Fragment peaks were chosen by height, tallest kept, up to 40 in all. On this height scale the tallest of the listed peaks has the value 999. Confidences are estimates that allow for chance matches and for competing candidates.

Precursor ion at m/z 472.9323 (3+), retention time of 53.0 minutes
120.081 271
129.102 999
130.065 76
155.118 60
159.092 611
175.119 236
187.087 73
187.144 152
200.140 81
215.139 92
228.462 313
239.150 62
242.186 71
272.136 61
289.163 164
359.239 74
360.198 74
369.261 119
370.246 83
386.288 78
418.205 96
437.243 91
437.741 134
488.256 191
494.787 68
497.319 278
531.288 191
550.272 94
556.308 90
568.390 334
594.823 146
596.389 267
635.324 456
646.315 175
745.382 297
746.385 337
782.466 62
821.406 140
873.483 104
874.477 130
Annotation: 175.119 -> y1, 360.198 -> y3, 488.256 -> y4, 635.324 -> y5, 821.406 -> y6, 369.261 -> b3, 497.319 -> b4, 596.389 -> b5, 782.466 -> b6, 239.150 -> b2-NH3, 120.081 -> b2-NH3^2+, 568.390 -> a5, 159.092 -> imm. W
Suggested sequence: RVLQVWFQNAR
Probability correct: 0.70
Not ruled out: RVIQVWFQNAR (prob. 0.30)
Observed mass: 1415.775 Da
Likely co-fragmented peptide: KQLADETLLKVDLENR (4+), giving 289.163 -> y2, 370.246 -> b3, 418.205 -> y3, 531.288 -> y4, 556.308 -> b5, 646.315 -> y5, 745.382 -> y6, 873.483 -> y7

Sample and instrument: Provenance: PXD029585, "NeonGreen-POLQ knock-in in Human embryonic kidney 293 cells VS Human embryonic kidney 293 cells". Taxonomy: Homo sapiens. The sample: strain: HEK-293T; material: nuclear extract; extract: mNeonGreen-Trap immunoprecipitation. Cleavage enzyme: trypsin. MS/MS on Orbitrap Exploris 480, fragmentation by HCD.